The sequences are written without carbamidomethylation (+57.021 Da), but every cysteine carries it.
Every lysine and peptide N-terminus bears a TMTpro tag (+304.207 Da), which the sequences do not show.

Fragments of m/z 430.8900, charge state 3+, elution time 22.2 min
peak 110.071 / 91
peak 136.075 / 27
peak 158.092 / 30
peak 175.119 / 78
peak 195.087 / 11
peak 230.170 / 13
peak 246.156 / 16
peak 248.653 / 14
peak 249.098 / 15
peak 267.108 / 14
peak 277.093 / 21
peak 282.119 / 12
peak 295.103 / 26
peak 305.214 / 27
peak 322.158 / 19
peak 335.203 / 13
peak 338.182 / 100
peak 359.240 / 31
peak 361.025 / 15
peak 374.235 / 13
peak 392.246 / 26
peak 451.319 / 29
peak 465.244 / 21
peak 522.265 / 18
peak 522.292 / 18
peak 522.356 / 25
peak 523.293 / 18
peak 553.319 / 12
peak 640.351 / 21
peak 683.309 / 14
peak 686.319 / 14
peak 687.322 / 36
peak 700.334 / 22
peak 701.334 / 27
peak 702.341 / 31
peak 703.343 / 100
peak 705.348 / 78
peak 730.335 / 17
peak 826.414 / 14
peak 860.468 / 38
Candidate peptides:
1) CGESGHLAR (prob. 99%)
PTMs: only the fixed ones | Molecular formula: C46[13C]7H88N16[15N]2O17S | Theoretical neutral mass: 1289.6471 Da | Intensity explained: 33% | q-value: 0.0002 | Observed mass: 1289.648 Da | Order not fixed by the main ion series: none
Marked peaks:
175.12  y_1
246.16  y_2
359.24  y_3
248.65  y_4²⁺
553.32  y_5
640.35  y_6
826.41  y_8
465.24  b_1
522.27  b_2
158.09  y_1-NH3
282.12  int SGH
110.07  imm. H
305.21  tag ion

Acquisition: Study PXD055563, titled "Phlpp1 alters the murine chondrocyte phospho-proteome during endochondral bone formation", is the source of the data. Sample: Mus musculus. Recorded for this sample: material: chondrocytes; extract: total protein (unenriched); fraction: 03. Enzyme: trypsin. The data come from Orbitrap Fusion Lumos.